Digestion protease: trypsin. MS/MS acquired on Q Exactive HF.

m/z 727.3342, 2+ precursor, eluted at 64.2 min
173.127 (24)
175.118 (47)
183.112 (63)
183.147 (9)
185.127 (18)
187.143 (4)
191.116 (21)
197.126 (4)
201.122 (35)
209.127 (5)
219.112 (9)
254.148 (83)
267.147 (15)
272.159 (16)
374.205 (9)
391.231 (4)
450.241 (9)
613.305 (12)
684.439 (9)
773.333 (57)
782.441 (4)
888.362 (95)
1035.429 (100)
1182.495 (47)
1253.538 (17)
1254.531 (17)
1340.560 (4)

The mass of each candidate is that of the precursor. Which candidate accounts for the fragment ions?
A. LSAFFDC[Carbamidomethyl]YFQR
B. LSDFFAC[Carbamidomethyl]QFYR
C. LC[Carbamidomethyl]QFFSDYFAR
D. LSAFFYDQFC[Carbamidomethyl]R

LSAFFDC[Carbamidomethyl]YFQR (A). Count the b and y ions that match: 11 for A, 6 for B, 2 for C and 8 for D.

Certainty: 99%
Explained peaks: 173.127 a(2), 175.118 y(1), 183.112 b(2)-H2O, 191.116 internal-AF-CO, 201.122 b(2), 219.112 internal-AF, 254.148 b(3)-H2O, 272.159 b(3), 450.241 y(3), 613.305 y(4), 773.333 y(5), 888.362 y(6), 1035.429 y(7), 1182.495 y(8), 1253.538 y(9), 1254.531 y(9) iso1, 1340.560 y(10)